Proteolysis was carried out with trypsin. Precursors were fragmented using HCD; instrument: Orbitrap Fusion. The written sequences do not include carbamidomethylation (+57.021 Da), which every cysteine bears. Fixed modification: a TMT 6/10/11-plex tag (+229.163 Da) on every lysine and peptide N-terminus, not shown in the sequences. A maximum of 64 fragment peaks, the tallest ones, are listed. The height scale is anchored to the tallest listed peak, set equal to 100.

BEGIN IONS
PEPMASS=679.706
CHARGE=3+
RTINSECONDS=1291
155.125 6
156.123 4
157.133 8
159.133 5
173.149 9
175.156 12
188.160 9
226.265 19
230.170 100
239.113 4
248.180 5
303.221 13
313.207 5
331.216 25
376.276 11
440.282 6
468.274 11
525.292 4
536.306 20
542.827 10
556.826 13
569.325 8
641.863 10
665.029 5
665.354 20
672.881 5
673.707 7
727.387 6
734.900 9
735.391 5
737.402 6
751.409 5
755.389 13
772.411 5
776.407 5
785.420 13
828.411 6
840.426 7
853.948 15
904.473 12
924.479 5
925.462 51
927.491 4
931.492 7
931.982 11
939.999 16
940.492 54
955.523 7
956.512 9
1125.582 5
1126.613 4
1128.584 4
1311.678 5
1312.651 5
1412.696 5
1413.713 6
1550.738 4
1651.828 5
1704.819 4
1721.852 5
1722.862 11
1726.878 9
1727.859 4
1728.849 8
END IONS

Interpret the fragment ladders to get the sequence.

Neutral precursor mass: 2036.096 Da, from m/z 679.706 at charge 3+.

Take water plus a proton (19.018) as the start and read the y series from the C-terminus:
y1 376.276: +357.258 = K(+229.16)
y2 536.306: +160.030 = C(+57.02)
y3 665.354: +129.048 = E
y4 828.411: +163.057 = Y
y5 925.462: +97.051 = P
Delta (MH+ - last y): 1111.64 = residues left unassigned

b series, read from the N-terminus, starting from a proton (1.007):
b1 331.216: +330.209 = T with the terminal +229.16
b2 468.274: +137.058 = H
b3 569.325: +101.051 = T
b(n) 755.389: +186.064 = possibly W, or A + D, or E + G (order not shown)

Joining the ladders at b 755.389 and y 925.462: 357.26 = K(+229.16)

From these steps alone: THT<186.064>KPYECK.

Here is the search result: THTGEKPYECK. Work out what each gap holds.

GE weighs 186.064, for the gap of 186.064.
Whole peptide: calculated 2036.097 Da, measured 2036.096.

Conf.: 0.99
Annotated peaks:
| m/z | ion |
|---|---|
| 230.170 | cleaved tag |
| 303.221 | a1+ |
| 331.216 | b1+ |
| 376.276 | y1+ |
| 440.282 | a2+ |
| 468.274 | b2+ |
| 536.306 | y2+ |
| 556.826 | b6++ |
| 569.325 | b3+ |
| 641.863 | y6++ |
| 665.354 | y3+ |
| 673.707 | parent-H2O+++ |
| 734.900 | y8++ |
| 751.409 | b9++ |
| 755.389 | b5+ |
| 776.407 | y9-H2O++ |
| 785.420 | y9++ |
| 828.411 | y4+ |
| 853.948 | y10++ |
| 925.462 | y5+ |